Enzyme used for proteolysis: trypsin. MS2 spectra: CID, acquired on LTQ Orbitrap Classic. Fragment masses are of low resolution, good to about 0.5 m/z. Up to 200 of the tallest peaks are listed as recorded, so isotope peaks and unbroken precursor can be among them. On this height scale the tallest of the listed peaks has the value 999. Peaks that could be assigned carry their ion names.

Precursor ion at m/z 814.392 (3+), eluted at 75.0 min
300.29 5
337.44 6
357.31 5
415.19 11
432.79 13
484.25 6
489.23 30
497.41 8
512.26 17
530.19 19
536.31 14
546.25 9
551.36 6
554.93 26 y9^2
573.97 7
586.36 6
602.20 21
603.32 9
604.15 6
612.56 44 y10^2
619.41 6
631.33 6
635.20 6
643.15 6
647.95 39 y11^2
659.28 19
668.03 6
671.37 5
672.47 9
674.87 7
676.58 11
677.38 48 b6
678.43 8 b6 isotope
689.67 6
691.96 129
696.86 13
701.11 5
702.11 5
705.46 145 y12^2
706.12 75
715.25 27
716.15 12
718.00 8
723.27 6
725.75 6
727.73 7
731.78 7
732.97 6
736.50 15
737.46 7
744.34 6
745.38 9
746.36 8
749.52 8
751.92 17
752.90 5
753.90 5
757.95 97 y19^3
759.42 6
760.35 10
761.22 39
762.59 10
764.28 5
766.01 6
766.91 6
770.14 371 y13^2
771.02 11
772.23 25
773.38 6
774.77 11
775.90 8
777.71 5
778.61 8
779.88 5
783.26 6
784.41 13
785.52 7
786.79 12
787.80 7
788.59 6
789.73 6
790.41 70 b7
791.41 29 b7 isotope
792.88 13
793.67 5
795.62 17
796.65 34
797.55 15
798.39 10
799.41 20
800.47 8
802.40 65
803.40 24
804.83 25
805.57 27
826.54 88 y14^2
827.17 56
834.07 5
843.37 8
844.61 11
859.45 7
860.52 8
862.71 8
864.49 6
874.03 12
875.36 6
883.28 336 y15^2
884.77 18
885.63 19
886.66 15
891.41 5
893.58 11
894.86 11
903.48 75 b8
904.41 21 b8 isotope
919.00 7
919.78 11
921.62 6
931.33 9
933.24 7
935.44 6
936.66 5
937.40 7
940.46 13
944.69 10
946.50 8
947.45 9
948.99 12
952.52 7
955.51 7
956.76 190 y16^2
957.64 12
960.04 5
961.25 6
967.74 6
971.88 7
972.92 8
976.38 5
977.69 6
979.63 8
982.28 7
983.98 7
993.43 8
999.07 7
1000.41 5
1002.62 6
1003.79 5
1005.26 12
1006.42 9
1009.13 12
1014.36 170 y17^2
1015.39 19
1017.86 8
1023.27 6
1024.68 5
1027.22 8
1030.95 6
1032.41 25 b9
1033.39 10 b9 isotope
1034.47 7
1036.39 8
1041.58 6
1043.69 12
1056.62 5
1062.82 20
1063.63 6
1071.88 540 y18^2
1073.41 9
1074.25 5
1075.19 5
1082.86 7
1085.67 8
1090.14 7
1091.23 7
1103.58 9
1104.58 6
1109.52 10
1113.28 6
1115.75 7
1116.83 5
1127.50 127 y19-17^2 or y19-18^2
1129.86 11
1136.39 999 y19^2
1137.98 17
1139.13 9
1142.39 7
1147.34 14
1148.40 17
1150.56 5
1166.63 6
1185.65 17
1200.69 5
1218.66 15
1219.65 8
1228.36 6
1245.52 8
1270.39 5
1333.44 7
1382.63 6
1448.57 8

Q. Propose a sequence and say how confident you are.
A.
- GLEDDFLLEDADDEKTVEFIK (firm)

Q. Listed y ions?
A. y9, y10, y11, y12, y13, y14, y15, y16, y17, y18 and y19.